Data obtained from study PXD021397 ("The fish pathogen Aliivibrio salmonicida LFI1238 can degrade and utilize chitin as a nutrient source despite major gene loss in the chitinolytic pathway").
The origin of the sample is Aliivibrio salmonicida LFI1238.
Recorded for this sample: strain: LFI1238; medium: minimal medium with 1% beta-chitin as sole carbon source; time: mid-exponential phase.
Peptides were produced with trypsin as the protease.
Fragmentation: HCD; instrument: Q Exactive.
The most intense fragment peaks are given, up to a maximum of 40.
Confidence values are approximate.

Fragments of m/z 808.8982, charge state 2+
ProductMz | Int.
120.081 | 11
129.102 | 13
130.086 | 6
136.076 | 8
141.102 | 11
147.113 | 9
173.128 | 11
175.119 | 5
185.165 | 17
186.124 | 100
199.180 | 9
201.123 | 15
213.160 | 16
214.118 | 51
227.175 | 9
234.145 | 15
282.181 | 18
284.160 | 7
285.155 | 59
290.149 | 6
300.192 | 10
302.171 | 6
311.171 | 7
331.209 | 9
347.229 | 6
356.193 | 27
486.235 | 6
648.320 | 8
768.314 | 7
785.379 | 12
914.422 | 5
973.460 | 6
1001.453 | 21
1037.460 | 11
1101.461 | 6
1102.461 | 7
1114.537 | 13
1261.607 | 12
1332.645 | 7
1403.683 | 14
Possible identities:
* (cam)-GVAAFLSEHADDLSK - favoured, 70%
* something unlisted - outside chance, 30%
Precursor neutral mass: 1615.782 Da
Peaks accounted for: 120.081 is F immonium; 129.102 is y1-H2O; 130.086 is y1-NH3; 147.113 is y1; 173.128 is LS-CO internal; 186.124 is a2; 201.123 is LS internal; 214.118 is b2; 234.145 is y2; 285.155 is b3; 290.149 is AAF internal; 347.229 is y3; 356.193 is b4; 648.320 is y6; 785.379 is y7; 914.422 is y8; 1001.453 is y9; 1114.537 is y10; 1261.607 is y11; 1332.645 is y12; 1403.683 is y13